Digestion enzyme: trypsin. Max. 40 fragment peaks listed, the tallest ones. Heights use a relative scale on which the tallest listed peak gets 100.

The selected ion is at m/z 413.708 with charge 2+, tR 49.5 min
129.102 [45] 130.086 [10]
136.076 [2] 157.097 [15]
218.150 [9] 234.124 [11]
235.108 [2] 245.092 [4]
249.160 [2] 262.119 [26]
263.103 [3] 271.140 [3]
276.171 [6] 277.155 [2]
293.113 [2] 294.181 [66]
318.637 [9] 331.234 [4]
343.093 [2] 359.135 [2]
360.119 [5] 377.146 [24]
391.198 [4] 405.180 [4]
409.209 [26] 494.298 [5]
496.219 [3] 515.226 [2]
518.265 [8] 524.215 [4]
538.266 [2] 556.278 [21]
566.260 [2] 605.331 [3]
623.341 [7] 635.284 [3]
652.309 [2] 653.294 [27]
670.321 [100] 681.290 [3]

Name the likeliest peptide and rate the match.
1. GVNFDFK (99%)

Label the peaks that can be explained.
129.102 = a2, 130.086 = y1-NH3, 157.097 = b2, 234.124 = internal NF-CO, 235.108 = internal FD-CO, 262.119 = internal NF, 263.103 = internal FD, 271.140 = b3, 276.171 = y2-H2O, 277.155 = y2-NH3, 294.181 = y2, 377.146 = internal NFD, 391.198 = y3-H2O, 409.209 = y3, 515.226 = b5-H2O, 524.215 = internal NFDF, 538.266 = y4-H2O, 556.278 = y4, 652.309 = y5-H2O, 653.294 = y5-NH3, 670.321 = y5
Likely also present: M[Oxidation]KELVEYIAK [z=3] - 218.150 = y2, 331.234 = y3, 405.180 = b3, 494.298 = y4, 518.265 = b4, 623.341 = y5